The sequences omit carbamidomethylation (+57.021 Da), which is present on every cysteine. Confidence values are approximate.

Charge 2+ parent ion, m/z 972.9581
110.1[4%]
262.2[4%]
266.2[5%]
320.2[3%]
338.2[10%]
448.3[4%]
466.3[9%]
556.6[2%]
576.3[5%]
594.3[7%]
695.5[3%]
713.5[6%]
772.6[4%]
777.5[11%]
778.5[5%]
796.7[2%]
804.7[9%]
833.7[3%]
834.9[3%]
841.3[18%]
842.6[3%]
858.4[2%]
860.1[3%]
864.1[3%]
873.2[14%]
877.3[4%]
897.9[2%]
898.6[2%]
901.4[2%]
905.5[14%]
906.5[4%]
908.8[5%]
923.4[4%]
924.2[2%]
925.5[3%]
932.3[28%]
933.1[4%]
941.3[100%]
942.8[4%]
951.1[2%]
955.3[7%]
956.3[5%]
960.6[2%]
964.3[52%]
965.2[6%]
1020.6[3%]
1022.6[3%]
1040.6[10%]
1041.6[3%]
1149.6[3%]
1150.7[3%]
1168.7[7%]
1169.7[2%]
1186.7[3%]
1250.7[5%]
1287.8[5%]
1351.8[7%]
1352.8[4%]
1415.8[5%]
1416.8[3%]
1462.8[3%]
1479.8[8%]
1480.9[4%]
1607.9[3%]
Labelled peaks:
| m/z | ion |
|---|---|
| 110.1 | imm(H) |
| 262.2 | y2 |
| 320.2 | b3-H2O |
| 338.2 | b3 |
| 448.3 | b4-H2O |
| 466.3 | b4 |
| 576.3 | b5-H2O |
| 594.3 | b5 |
| 695.5 | b6 |
| 777.5 | y7 |
| 804.7 | y14++ |
| 873.2 | y15++ |
| 905.5 | y8 |
| 906.5 | y8 13C |
| 925.5 | b8 |
| 964.3 | prec-H2O++ |
| 1020.6 | y9 |
| 1022.6 | b9-H2O |
| 1040.6 | b9 |
| 1041.6 | b9 13C |
| 1149.6 | y10 |
| 1150.7 | b10-H2O |
| 1168.7 | b10 |
| 1169.7 | b10 13C |
| 1250.7 | y11 |
| 1351.8 | y12 |
| 1352.8 | y12 13C |
| 1462.8 | y13-NH3 |
| 1479.8 | y13 |
| 1480.9 | y13 13C |
| 1607.9 | y14 |
Proposed peptide: EAHKQTTEDKPAAM[Oxidation]ESR [0.99]
Formula: C78H129N25O31S; Precursor error: +0.5 ppm; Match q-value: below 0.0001; Source protein: Uncharacterized protein (TGME49_225020, S8G5Q1); Species: Toxoplasma gondii

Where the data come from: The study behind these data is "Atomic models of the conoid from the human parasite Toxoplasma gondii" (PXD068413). The sample material stems from Toxoplasma gondii. The proteins had been digested by trypsin. Data were collected on Orbitrap Eclipse. Expect fragment mass errors of up to 0.5 m/z.